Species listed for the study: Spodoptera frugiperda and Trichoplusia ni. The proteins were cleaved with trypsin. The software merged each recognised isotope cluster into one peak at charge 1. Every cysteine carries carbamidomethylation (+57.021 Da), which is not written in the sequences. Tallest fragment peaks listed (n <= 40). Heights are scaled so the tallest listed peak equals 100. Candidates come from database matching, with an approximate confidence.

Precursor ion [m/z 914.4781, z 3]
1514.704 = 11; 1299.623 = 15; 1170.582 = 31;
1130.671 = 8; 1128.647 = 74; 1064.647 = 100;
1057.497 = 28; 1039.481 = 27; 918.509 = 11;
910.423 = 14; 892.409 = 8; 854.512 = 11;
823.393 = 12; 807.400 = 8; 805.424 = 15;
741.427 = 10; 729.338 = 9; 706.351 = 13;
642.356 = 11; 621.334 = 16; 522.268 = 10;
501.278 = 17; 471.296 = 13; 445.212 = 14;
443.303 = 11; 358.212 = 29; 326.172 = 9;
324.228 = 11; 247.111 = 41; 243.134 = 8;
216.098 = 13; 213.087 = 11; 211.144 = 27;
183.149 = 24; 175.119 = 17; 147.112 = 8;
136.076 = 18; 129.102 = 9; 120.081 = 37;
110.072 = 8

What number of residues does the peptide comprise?
Residue count: 25.

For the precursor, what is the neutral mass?
The value is 2740.412 Da, the product of (m/z − 1.00728) and 3.

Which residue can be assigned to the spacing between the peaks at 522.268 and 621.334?
The step is 99.066; valine (V) has residue mass 99.068 and matches it.

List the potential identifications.
1) AVVDHVSDSFLETNVPLLVLM(ox)EAAR	99%

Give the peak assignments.
110.072 imm H | 120.081 imm F | 175.119 y1 | 183.149 int. PL-CO | 211.144 int. PL | 216.098 int. TN | 243.134 int. LE | 324.228 int. PLL | 522.268 b5 | 621.334 b6 | 642.356 y6-CH4SO | 706.351 y6 | 741.427 y7-CH4SO | 805.424 y7 | 807.400 b15++ | 823.393 b8 | 854.512 y8-CH4SO | 892.409 b9-H2O | 910.423 b9 | 918.509 y8 | 1039.481 b10-H2O | 1057.497 b10 | 1064.647 y10-CH4SO | 1128.647 y10 | 1170.582 b11 | 1299.623 b12 | 1514.704 b14

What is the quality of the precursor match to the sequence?
Calculated m/z 914.4775 implies an error of +0.7 ppm.